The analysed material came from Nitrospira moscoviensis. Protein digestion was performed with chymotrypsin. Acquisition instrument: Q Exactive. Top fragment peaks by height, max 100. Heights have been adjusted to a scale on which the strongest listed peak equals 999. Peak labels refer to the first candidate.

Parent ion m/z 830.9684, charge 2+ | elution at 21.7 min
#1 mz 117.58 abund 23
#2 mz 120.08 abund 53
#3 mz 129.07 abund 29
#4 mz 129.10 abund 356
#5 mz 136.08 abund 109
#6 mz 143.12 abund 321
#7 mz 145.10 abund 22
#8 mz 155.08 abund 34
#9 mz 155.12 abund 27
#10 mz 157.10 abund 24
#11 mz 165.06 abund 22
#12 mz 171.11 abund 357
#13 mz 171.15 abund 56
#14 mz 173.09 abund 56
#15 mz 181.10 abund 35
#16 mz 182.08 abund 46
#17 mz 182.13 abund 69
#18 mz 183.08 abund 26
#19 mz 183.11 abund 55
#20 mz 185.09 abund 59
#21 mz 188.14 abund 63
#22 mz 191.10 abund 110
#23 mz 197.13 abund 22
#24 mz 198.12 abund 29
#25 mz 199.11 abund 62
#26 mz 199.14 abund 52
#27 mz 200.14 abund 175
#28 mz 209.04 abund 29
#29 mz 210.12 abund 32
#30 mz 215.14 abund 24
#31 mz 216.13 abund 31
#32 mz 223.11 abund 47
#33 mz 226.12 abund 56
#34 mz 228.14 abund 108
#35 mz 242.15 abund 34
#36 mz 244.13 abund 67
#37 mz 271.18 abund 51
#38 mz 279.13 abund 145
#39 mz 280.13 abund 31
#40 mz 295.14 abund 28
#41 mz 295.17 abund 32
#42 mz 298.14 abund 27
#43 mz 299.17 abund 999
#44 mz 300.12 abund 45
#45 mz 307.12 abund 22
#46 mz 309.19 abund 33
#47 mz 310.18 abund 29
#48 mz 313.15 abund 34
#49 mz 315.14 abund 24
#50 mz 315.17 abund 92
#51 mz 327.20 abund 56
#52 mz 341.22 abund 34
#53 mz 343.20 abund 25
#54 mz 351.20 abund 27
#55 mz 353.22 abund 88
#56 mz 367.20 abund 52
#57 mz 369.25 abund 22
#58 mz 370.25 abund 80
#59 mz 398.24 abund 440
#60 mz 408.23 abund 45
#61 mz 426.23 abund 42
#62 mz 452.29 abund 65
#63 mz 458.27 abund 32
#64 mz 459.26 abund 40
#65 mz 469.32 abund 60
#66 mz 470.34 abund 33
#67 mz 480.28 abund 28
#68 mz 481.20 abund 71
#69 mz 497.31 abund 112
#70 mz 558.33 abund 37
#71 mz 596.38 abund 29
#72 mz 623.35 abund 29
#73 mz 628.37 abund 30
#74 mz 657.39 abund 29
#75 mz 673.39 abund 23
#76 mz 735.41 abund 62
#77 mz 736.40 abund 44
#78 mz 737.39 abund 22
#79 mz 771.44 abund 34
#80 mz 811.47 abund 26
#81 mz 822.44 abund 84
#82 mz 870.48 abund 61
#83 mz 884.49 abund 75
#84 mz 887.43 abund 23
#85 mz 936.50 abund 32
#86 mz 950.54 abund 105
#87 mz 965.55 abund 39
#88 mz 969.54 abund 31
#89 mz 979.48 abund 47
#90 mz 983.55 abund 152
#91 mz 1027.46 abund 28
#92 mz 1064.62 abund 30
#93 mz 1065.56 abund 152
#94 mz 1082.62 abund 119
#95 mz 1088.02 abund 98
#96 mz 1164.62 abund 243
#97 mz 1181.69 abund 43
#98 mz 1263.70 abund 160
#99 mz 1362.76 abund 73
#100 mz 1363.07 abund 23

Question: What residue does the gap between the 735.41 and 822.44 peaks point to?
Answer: The gap is 87.03, which matches serine (S), residue mass 87.03.

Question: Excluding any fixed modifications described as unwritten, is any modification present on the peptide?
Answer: Nope.

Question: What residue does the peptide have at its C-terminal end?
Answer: Y, that is, tyrosine.

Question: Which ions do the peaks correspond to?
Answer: y1 at 182.08, y2 at 295.17, y7 at 735.41, y8 at 822.44, y9 at 950.54, y10 at 1065.56, y11 at 1164.62, y12 at 1263.70, y13 at 1362.76, b2 at 171.11, b3 at 299.17, b4 at 398.24, b5 at 497.31, b6 at 596.38, y12-H2O^2+ at 623.35, y14-NH3^2+ at 737.39, b5-NH3 at 480.28, a2 at 143.12, a3 at 271.18, a4 at 370.25, GP internal at 155.08, VV-CO internal at 171.15, PT-H2O internal at 181.10, KS-CO internal at 188.14, TL-H2O internal at 197.13, KS-H2O internal at 198.12, PT internal at 199.11, VV internal at 199.14, QV-CO internal at 200.14, TL internal at 215.14, KS internal at 216.13, QV internal at 228.14, LQ internal at 242.15, DK internal at 244.13, GGPT internal at 313.15, QVV internal at 327.20, LQV internal at 341.22, DKSK internal at 459.26, imm(Y) at 136.08

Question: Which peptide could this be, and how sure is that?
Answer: GLQVVVDKSKGGPTLY, 95%

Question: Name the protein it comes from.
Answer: Putative Outer membrane chaperone Skp (Modular protein) (NITMOv2_3539, A0A0K2GG71), residues 202 to 217.

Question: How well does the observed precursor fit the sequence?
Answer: The calculated m/z is 830.9671, so the error is +1.6 ppm.

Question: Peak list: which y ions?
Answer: y1, y2, y7, y8, y9, y10, y11, y12 and y13.